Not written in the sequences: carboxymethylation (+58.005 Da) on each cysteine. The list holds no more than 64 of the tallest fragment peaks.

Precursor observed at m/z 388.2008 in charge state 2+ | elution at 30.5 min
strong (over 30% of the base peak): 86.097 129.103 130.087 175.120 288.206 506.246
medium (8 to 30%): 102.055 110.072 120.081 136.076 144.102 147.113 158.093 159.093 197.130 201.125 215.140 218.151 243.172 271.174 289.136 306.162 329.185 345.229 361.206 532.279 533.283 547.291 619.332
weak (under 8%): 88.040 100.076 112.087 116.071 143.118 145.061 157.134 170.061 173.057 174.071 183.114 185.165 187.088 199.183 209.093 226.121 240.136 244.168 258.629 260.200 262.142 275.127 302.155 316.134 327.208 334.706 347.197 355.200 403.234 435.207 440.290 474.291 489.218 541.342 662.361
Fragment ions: y1 +R 175.120; y2 +L 288.206; y3 +D 403.234; y4 +E 532.279; y1-NH3 158.093; y2-NH3 271.174; b3-H2O 226.121; L/I immonium 86.097; D immonium 88.040; E immonium 102.055; R-NH3 immonium 112.087
Matches:
#1 SVGEDLR (favoured)

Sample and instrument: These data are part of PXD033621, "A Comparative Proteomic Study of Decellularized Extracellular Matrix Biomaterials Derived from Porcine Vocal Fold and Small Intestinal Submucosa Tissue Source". The sample material stems from Sus scrofa. Sample details: material: vocal fold; treatment: decellularized. Peptides were produced with trypsin as the protease. The mass spectrometer was Orbitrap Fusion.